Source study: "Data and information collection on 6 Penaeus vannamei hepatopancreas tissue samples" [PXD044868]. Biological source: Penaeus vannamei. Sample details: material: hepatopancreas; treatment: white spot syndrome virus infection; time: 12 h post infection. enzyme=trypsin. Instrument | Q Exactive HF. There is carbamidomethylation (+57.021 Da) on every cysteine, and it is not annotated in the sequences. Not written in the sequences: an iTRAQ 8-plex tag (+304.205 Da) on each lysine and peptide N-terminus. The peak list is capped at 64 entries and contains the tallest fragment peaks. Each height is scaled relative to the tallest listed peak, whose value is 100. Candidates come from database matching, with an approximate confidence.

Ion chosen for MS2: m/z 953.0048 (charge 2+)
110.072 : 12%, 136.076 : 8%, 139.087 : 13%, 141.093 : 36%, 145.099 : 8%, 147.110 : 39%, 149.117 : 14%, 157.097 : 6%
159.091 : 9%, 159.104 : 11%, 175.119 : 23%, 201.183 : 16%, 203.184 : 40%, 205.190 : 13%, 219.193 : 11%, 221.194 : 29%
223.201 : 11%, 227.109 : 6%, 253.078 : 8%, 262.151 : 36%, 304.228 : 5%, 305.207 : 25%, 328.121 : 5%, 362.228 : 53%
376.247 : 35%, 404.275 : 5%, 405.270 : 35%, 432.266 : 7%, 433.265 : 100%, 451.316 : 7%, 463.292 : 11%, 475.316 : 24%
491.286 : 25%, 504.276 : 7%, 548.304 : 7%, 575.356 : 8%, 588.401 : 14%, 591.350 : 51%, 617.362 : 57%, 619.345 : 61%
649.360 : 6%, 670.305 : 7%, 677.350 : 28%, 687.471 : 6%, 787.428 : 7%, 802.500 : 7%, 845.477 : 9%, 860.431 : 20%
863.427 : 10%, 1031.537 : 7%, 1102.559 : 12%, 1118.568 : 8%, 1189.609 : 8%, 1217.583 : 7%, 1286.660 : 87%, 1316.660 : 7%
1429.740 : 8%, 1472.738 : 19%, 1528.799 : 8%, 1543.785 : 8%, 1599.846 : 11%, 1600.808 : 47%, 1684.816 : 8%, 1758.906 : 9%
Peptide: GAWPASGEIDILESR
Est. probability: 99%
Precursor error: +0.2 ppm; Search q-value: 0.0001; Cleavage: one end was not made by the enzyme; Residues the ladder does not order: G7-E8, I9-D10, L12-E13
What each peak is:
175.119: y1
262.151: y2
504.276: y4
617.362: y5
845.477: y7
1031.537: y9
1118.568: y10
1189.609: y11
1286.660: y12
1472.738: y13
1543.785: y14
362.228: b1
433.265: b2
619.345: b3
405.270: a2
591.350: a3
159.091: imm. W